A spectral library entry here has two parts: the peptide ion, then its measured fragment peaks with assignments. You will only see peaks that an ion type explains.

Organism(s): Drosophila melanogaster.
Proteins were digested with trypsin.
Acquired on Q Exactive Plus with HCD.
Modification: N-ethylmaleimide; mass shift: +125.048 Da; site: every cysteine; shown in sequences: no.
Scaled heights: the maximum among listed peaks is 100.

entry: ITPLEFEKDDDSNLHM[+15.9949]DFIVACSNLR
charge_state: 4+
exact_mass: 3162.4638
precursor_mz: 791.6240
mz: [340.1869, 359.1711, 394.6899, 402.2448, 489.2787, 717.3353, 773.8615, 788.3725, 887.4406, 913.7419, 951.4360, 983.7845, 1008.9468, 1082.4814, 1103.4817, 1139.0198, 1147.5948, 1262.6213, 1305.5847, 1409.6545]
intensity: [12, 8, 6, 7, 21, 59, 8, 100, 62, 9, 9, 65, 7, 22, 5, 16, 6, 10, 7, 5]
ion: ["int. PLE", "y5²⁺", "y6²⁺", "y3", "y4", "y5", "y12²⁺", "y6", "y7", "y22³⁺", "b16²⁺", "y24³⁺", "b17²⁺", "b18²⁺", "y18²⁺", "b19²⁺", "y9", "y10", "y21²⁺", "y11"]
Probability: 0.99

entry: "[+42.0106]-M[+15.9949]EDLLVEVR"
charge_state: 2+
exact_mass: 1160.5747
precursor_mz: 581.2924
mz: [84.0451, 86.0971, 102.0555, 162.0586, 175.1191, 185.1649, 190.0533, 213.1599, 245.0772, 274.1873, 403.2299, 434.1229, 502.2983, 547.2065, 549.2970, 615.3827, 728.4671, 843.4949, 954.5232, 972.5362]
intensity: [6, 80, 5, 11, 23, 5, 100, 5, 6, 23, 18, 26, 29, 11, 9, 29, 20, 15, 7, 48]
ion: ["imm(E-H2O)", "imm(L/I)", "imm(E)", "a1", "y1", "int. LV-CO", "b1", "int. LV", "int. ED", "y2", "y3", "b3", "y4", "b4", "parent-CH4SO²⁺", "y5", "y6", "y7", "y8-H2O", "y8"]
Probability: 0.99

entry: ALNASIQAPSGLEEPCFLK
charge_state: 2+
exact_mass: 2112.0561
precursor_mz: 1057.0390
mz: [147.1128, 186.0874, 201.1241, 228.1345, 260.1974, 299.1716, 370.2088, 439.2304, 457.2418, 552.3151, 732.3762, 751.4097, 752.3977, 769.4207, 843.4045, 1247.5964, 1344.6520, 1415.6865, 1525.7480, 1526.7273, 1543.7437, 1656.8342, 1743.8721, 1744.8740]
intensity: [7, 6, 6, 8, 6, 13, 9, 11, 9, 22, 36, 9, 8, 14, 5, 6, 100, 31, 5, 19, 20, 9, 7, 10]
ion: ["y1", "int. NA", "int. SI", "int. LN", "y2", "b3", "b4", "b5-H2O", "b5", "b6-H2O", "y5", "b8-H2O", "b8-NH3", "b8", "y6-H2O", "y10", "y11", "y12", "y13-H2O", "y13-NH3", "y13", "y14", "y15", "y15+i"]
Probability: 0.99

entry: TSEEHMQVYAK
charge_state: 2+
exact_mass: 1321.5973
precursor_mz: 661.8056
mz: [102.0556, 110.0718, 129.1026, 130.0864, 147.1130, 161.0916, 189.0875, 218.1502, 300.1195, 381.2122, 438.7240, 480.2832, 584.2266, 608.3463, 611.2825, 739.3831, 843.3216, 876.4442, 942.3994]
intensity: [26, 27, 100, 44, 73, 25, 41, 50, 27, 45, 32, 26, 34, 29, 46, 33, 32, 33, 38]
ion: ["imm(E)", "imm(H)", "y1-H2O", "y1-NH3", "y1", "a2", "b2", "y2", "b3-H2O", "y3", "y7²⁺", "y4", "b5", "y5", "y10²⁺", "y6", "b7", "y7", "b8"]
Probability: 0.99